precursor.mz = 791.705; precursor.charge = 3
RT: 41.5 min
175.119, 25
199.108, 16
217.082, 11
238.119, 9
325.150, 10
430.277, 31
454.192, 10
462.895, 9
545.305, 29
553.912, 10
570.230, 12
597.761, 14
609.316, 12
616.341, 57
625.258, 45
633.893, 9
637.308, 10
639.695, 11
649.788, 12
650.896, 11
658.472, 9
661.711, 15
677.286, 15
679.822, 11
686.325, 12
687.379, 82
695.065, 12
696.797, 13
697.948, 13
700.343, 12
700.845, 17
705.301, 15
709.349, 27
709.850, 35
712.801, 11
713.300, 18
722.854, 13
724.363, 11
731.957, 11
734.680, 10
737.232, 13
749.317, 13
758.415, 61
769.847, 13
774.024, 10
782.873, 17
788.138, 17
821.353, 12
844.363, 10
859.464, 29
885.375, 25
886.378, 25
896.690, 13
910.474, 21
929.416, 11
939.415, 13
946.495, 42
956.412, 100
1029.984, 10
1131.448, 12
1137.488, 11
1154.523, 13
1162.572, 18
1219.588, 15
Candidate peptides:
- DTVGHDPYAPTGSESTAAADAALR | very strong, 99%
Chemical formula: C99H153N29O39
Calculated mass: 2372.0880 Da
Intensity explained: 59%
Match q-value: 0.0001
Source protein: Zinc knuckle domain-containing protein (TGME49_244840, A0A125YMX5)
Neutral mass: 2372.093 Da
Stretches of unproven order: D1-T2, V3-D6, P7-Y8, P10-T11, A21-L23
What each peak is: 175.119 (y(1)); 430.277 (y(4)); 545.305 (y(5)); 616.341 (y(6)); 687.379 (y(7)); 758.415 (y(8)); 859.464 (y(9)); 946.495 (y(10)); 1162.572 (y(12)); 1219.588 (y(13)); 709.349 (y(15)^2); 217.082 (b(2)); 625.258 (b(6)); 885.375 (b(8)); 956.412 (b(9)); 649.788 (b(13)^2); 700.343 (y(15)-H2O^2); 705.301 (b(14)-H2O^2); 199.108 (internal PT); 700.845 (y(15)-H2O^2 13C); 709.850 (y(15)^2 13C); 886.378 (b(8) 13C)

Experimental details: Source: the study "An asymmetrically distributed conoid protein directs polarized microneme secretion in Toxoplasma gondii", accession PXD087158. Sample from Toxoplasma gondii ME49. Digestion of the proteins employed trypsin.